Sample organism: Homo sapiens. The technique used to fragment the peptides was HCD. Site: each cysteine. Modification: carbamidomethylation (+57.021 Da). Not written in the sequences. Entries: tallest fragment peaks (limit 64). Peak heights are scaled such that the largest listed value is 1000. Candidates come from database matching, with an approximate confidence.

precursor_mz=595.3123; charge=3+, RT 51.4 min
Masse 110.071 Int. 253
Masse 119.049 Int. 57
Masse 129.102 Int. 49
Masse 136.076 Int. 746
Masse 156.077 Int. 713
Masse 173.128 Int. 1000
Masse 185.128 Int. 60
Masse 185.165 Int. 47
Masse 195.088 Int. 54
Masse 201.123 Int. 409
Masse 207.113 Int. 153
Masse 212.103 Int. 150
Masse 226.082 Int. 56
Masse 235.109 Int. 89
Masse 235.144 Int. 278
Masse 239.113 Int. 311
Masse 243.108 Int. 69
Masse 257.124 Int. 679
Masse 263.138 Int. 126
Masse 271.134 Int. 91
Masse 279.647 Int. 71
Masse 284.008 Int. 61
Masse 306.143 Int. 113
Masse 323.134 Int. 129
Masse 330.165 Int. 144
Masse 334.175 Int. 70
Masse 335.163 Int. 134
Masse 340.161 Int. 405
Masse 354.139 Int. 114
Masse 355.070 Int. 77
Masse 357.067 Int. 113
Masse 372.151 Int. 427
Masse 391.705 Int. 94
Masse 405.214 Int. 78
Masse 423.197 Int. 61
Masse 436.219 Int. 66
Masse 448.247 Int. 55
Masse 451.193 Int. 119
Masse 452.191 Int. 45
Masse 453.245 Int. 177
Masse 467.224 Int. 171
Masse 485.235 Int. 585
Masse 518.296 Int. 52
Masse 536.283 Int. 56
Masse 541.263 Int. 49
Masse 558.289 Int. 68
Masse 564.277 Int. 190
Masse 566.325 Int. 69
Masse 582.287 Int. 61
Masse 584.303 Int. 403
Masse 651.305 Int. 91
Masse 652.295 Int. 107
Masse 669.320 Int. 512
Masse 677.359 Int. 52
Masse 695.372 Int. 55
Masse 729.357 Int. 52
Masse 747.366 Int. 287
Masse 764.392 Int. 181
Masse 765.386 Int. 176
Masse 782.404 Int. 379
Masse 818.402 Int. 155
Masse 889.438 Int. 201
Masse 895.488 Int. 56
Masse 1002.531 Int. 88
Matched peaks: 110.071 H immonium | 136.076 Y immonium | 156.077 y1+ | 173.128 a2+ | 185.128 int(IA) | 201.123 b2+ | 207.113 int(AY-CO) | 212.103 int(PN) | 235.109 int(AY) | 235.144 int(YV-CO) | 239.113 y2-H2O+ | 243.108 int(NQ) | 257.124 y2+ | 263.138 int(YV) | 306.143 int(AAY) | 330.165 b3+ | 334.175 int(AYV) | 340.161 int(PNQ) | 354.139 y3-H2O+ | 372.151 y3+ | 405.214 int(AAYV) | 436.219 y8-H2O++ | 453.245 int(PNQL) | 467.224 y4-H2O+ | 485.235 y4+ | 541.263 b5+ | 566.325 int(PNQLI) | 584.303 y5+ | 651.305 b6-H2O+ | 652.295 b6-NH3+ | 669.320 b6+ | 729.357 y6-H2O+ | 747.366 y6+ | 764.392 b7-H2O+ | 782.404 b7+ | 818.402 y7+ | 889.438 y8+ | 895.488 b8+ | 1002.531 y9+
Peptide call: TVEPNQLIAAYVIDTH [almost certain, 99%]
Modifications: none
Monoisotopic mass: 1782.9152 Da
Source protein: Cell adhesion molecule CEACAM21 (CEACAM21, Q3KPI0)
Protein positions: 72-87
Protein's organism: Homo sapiens